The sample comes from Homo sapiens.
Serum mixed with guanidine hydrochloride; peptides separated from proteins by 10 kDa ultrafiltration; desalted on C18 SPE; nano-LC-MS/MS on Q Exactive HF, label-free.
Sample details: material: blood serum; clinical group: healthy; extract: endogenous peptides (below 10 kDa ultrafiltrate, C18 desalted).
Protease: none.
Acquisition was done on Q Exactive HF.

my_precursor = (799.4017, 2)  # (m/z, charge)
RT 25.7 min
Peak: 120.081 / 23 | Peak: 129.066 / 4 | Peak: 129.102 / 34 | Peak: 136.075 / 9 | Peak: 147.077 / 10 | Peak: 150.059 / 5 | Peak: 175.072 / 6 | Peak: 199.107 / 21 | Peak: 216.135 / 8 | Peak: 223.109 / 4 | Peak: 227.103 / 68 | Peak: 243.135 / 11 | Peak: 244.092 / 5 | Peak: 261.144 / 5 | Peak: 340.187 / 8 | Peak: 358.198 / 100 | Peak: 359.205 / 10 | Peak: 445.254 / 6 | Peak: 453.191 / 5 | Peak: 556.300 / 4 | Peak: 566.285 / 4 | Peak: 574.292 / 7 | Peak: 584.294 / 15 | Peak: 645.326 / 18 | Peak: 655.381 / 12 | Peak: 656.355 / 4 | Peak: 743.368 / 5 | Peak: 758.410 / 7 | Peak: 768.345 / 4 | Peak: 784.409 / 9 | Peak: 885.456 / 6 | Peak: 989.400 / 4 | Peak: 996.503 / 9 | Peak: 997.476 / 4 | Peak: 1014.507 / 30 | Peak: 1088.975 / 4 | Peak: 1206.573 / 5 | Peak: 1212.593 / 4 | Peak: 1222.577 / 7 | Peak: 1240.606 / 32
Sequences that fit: {"KVEQAVETEPEPEL": "99%"}
Cleavages seen: 7 of 13 | Species: Homo sapiens
Fragment annotation: internal-EP-CO (199.11) | internal-EP (227.10) | y(2)-H2O (243.14) | y(2) (261.14) | b(3)-NH3 (340.19) | y(3) (358.20) | b(5) (556.30) | y(5)-H2O (566.29) | y(5) (584.29) | b(6) (655.38) | b(7) (784.41) | b(8) (885.46) | b(9)-H2O (996.50) | b(9)-NH3 (997.48) | b(9) (1014.51) | b(11)-H2O (1222.58) | b(11) (1240.61)